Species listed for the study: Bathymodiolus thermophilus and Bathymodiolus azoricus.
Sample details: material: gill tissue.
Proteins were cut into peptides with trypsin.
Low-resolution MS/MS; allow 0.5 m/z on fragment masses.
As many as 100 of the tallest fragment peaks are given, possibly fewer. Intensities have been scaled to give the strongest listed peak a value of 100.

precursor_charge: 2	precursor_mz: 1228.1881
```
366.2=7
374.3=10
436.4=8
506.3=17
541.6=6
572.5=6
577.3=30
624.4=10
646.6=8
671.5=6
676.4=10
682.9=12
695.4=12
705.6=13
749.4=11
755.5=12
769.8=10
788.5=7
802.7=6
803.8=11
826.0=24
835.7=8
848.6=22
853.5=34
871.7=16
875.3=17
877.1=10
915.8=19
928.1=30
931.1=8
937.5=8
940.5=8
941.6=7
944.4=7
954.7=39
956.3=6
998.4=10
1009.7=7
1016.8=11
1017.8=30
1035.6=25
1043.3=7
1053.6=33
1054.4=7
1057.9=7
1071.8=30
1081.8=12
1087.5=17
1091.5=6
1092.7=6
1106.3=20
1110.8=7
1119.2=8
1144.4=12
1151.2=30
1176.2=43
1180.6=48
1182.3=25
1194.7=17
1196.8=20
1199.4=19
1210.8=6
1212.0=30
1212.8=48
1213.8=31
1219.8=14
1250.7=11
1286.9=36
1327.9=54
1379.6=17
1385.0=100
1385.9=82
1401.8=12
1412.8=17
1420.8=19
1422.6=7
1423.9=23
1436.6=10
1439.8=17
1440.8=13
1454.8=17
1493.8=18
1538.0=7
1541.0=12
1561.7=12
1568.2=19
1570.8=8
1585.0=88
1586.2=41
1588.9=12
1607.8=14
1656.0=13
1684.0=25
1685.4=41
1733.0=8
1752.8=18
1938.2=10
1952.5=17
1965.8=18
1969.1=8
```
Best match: AGATLSGTIVTVGDPVTIDSIQIVK (strong, 90%)
Modifications: none
Formula: C108H187N27O37
Precursor error: +1.4 ppm
Matched intensity: 37%
Residues whose order the peaks leave open: A1-I9, T11-V12, P15-V16, D19-I21, Q22-K25
Fragment annotation: 755.5 -> b9-NH3+, 802.7 -> y7+, 853.5 -> b10-H2O+, 871.7 -> b10+, 1016.8 -> y9+, 1053.6 -> b12-H2O+, 1054.4 -> b12-H2O+ iso1, 1071.8 -> b12+, 1110.8 -> b13-H2O+, 1194.7 -> y11-H2O+, 1212.8 -> y11+, 1213.8 -> y11+ iso1, 1327.9 -> y12+, 1385.0 -> y13+, 1385.9 -> y13+ iso1, 1439.8 -> b16+, 1440.8 -> b16+ iso1, 1541.0 -> b17+, 1585.0 -> y15+, 1586.2 -> y15+ iso1, 1684.0 -> y16+, 1969.1 -> b21+